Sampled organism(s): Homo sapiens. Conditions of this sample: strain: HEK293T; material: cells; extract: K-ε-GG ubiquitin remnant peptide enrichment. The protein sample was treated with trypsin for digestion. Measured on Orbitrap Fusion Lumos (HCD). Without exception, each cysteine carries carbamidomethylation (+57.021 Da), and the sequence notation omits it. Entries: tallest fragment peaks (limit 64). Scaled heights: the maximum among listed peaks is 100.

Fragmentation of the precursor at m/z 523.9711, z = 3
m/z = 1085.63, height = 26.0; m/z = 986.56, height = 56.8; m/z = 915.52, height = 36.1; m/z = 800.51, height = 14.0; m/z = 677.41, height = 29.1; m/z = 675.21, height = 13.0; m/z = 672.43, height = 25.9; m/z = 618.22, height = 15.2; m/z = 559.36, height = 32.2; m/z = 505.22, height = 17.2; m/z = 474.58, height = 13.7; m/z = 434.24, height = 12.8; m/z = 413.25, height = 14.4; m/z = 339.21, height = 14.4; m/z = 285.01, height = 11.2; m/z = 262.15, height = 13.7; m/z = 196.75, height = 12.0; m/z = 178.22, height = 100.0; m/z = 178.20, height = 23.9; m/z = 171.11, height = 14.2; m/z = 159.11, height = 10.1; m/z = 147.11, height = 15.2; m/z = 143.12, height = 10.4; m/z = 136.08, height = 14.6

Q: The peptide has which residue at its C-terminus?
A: K, lysine.

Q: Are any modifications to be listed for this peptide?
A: Yes, this peptide has a diglycine remnant of ubiquitin on K11.

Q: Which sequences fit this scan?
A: {"LGQSVVADQLK(gg)GLK": 0.98}

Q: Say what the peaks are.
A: 143.12 -> a2, 147.11 -> y1, 159.11 -> y3 2+, 171.11 -> b2, 413.25 -> int LK(gg)G, 559.36 -> y4, 672.43 -> y5, 800.51 -> y6, 915.52 -> y7, 986.56 -> y8, 1085.63 -> y9

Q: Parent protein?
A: Adenylate cyclase type 9 (ADCY9, O60503), residues 554 to 567.

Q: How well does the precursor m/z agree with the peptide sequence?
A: Theory gives m/z 523.9701; the error is then +1.8 ppm.

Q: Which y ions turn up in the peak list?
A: y1, y3, y4, y5, y6, y7, y8 and y9.